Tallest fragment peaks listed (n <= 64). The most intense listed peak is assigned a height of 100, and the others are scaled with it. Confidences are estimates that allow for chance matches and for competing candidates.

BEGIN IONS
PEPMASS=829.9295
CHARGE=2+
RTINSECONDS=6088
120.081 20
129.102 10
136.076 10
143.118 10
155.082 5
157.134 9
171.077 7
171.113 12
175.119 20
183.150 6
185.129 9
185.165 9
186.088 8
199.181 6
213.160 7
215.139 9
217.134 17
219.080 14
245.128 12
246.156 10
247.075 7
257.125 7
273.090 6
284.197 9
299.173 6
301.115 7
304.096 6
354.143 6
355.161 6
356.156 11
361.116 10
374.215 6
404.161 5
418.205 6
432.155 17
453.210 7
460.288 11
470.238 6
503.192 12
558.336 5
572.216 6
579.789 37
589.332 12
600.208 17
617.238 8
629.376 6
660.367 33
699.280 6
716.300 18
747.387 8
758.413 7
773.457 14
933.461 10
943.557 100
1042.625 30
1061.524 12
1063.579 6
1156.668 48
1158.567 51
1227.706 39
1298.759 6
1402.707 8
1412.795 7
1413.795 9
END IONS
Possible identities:
1. DMGGAANVLGLAETLAR | almost certain
Precursor error: -0.8 ppm | Cleavages seen: 13 of 16 | Taxon: Paracoccus denitrificans
Fragment assignments:
| m/z | ion |
|---|---|
| 943.557 | y9 |
| 1156.668 | y11 |
| 1227.706 | y12 |
| 660.367 | y6 |
| 1042.625 | y10 |
| 175.119 | y1 |
| 716.300 | b8 |
| 600.208 | b7-NH3 |
| 432.155 | b5 |
| 219.080 | a2 |
| 773.457 | y7 |
| 589.332 | y5 |
| 503.192 | b6 |
| 171.113 | int(LG) |
| 460.288 | y4 |
| 143.118 | int(LG-CO) |
| 361.116 | b4 |
| 246.156 | y2 |
| 185.129 | int(LA) |
| 185.165 | int(VL-CO) |
| 157.134 | int(LA-CO) |
| 284.197 | int(LGL) |
| 1413.795 | y15 iso1 |
| 215.139 | int(TL) |
| 186.088 | int(AN) |
| 617.238 | b7 |
| 247.075 | b2 |
| 257.125 | int(AAN) |
| 1412.795 | y15 |
| 213.160 | int(VL) |
| 304.096 | b3 |
| 699.280 | b8-NH3 |
| 404.161 | a5 |

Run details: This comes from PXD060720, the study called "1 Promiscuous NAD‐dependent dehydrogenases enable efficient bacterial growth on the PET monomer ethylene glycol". Species sampled: Paracoccus denitrificans SD1. Experimental condition: material: cells. Digest: trypsin. How were the spectra acquired? On Orbitrap Exploris 480, using HCD.